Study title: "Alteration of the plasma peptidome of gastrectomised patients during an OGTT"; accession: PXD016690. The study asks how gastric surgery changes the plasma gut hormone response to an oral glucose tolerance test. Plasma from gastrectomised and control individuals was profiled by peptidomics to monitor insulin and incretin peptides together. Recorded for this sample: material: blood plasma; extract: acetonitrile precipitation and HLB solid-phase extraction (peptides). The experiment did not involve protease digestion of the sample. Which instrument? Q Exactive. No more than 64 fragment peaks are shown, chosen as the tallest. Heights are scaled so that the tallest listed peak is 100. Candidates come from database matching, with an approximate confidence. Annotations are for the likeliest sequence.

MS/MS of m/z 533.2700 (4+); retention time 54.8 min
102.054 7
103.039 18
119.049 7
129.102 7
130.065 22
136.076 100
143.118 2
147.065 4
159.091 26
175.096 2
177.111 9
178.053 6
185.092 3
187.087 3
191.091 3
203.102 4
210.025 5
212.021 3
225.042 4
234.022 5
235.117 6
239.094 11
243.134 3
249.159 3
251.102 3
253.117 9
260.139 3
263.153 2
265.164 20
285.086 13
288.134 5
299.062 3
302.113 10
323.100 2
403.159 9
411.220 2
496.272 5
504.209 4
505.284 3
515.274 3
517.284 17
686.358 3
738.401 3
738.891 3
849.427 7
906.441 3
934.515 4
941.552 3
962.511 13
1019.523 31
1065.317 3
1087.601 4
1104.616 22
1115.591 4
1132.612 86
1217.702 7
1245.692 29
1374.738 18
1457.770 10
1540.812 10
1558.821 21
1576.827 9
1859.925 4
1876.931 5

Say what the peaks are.
102.054,E immonium
136.076,Y immonium
159.091,W immonium
185.092,internal TT-H2O
203.102,internal TT
243.134,internal IE
253.117,y2
260.139,internal TW-CO
288.134,internal TW
302.113,internal WD
403.159,internal TWD
504.209,internal TTWD
505.284,b4-H2O
686.358,b5
738.401,b12(2+)
849.427,b6
934.515,a7
962.511,b7
1019.523,b8
1104.616,a9
1115.591,b9-NH3
1132.612,b9
1217.702,a10
1245.692,b10
1374.738,b11
1457.770,b12-H2O
1558.821,b13-H2O
1576.827,b13
1859.925,b15-H2O

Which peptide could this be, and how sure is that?
KEKHYYIGIIETTWDYA
ID confidence: 99%

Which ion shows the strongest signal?
The peak at m/z 136.076 belongs to Y immonium, i.e. the immonium ion of tyrosine.

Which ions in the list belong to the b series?
b5, b6, b7, b8, b9, b10, b11, b12 and b13.